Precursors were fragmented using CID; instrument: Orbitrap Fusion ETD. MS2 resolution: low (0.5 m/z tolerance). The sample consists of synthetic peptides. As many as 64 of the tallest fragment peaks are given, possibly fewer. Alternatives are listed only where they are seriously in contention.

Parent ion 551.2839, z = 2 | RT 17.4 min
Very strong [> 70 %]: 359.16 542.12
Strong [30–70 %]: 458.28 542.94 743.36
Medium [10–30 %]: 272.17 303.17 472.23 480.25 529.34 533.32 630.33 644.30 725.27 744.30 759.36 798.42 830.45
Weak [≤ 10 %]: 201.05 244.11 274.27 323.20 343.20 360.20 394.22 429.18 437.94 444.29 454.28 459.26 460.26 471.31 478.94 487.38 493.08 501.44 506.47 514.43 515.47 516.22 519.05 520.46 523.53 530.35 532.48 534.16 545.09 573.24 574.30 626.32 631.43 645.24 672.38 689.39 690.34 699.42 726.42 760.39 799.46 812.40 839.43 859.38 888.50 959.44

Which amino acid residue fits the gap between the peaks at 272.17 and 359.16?
The gap amounts to 86.99; the matching residue is serine (S) at residue mass 87.03.

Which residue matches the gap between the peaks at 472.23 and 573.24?
The distance between the peaks is 101.01, which fits the residue mass of threonine (T), 101.05.

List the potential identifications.
AAAEETAVSPR - almost certain

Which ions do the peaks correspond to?
272.17 = y2; 343.20 = b4; 359.16 = y3; 360.20 = y3 isotope; 454.28 = b5-H2O; 458.28 = y4; 459.26 = y4 isotope; 472.23 = b5; 480.25 = y9++; 529.34 = y5; 530.35 = y5 isotope; 542.12 = precursor-H2O++; 573.24 = b6; 626.32 = b7-H2O; 630.33 = y6; 631.43 = y6 isotope; 644.30 = b7; 645.24 = b7 isotope; 725.27 = b8-H2O; 726.42 = b8-H2O isotope; 743.36 = b8; 744.30 = b8 isotope; 759.36 = y7; 760.39 = y7 isotope; 812.40 = b9-H2O; 830.45 = b9; 888.50 = y8; 959.44 = y9